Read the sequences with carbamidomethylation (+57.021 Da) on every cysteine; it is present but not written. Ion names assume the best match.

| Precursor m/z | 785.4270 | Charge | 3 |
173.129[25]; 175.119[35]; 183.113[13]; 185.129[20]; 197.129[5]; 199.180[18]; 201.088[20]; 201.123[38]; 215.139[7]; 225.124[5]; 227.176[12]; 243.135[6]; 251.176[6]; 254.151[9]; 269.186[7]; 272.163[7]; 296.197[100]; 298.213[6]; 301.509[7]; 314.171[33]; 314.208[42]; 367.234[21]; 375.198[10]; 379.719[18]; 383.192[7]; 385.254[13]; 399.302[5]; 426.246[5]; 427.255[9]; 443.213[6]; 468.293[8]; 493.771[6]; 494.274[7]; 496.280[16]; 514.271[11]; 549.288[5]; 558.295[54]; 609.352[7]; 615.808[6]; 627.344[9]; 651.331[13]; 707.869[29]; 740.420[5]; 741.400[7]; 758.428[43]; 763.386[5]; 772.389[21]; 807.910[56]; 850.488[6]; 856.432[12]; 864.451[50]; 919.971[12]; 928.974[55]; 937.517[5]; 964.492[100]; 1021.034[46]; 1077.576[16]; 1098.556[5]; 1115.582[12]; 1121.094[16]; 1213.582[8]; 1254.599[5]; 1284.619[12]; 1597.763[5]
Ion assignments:
| m/z | ion |
|---|---|
| 175.119 | y1 +R |
| 375.198 | y3 +AE |
| 758.428 | y6 +VQR |
| 379.719 | y6^2 |
| 493.771 | y8^2 +ID |
| 1115.582 | y9 +E |
| 558.295 | y9^2 |
| 615.808 | y10^2 +D |
| 651.331 | y11^2 +A |
| 707.869 | y12^2 +L |
| 772.389 | y13^2 +E |
| 807.910 | y14^2 +A |
| 864.451 | y15^2 +I |
| 928.974 | y16^2 +E |
| 964.492 | y17^2 +A |
| 1021.034 | y18^2 +L |
| 1077.576 | y19^2 +L |
| 1121.094 | y20^2 +S |
| 201.123 | b2 +LS |
| 314.208 | b3 +L |
| 514.271 | y4-17 |
| 740.420 | y6-18 |
| 741.400 | y6-17 |
| 856.432 | y7-17 |
| 1098.556 | y9-17 |
| 549.288 | y9-18^2 |
| 1213.582 | y10-17 |
| 1284.619 | y11-17 |
| 763.386 | y13-18^2 |
| 919.971 | y16-18^2 |
| 183.113 | b2-18 |
| 296.197 | b3-18 |
| 173.129 | a2 |
| 185.129 | int(LA) |
| 199.180 | int(LL-28) |
| 201.088 | int(AE) |
| 215.139 | int(EI-28) |
| 225.124 | int(EI-18) |
| 227.176 | int(LL) |
| 243.135 | int(EI) |
| 298.213 | int(LLA) |
| 314.171 | int(LAE) |
| 427.255 | int(LLAE) |
| 443.213 | int(EIAE) |
| 494.274 | y8^2 iso1 |
Ranking: {"LSLLAEIAELADEIDVQRAER": "99%"}
Chemical formula: C101H172N28O36; Calculated monoisotopic mass: 2353.2489 Da; Share of listed intensity explained: 87%; Bond coverage: 16 of 20; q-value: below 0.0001; Protein's organism: Streptomyces peucetius; Measured neutral mass: 2353.259 Da; Residues whose order the peaks leave open: I14-D15, V16-R18, A19-E20

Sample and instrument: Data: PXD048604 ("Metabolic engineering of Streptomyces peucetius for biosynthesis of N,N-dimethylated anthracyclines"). This one is from Streptomyces peucetius subsp. caesius. Proteolytic enzyme: trypsin. The instrument was Q Exactive HF, and the fragmentation method was HCD.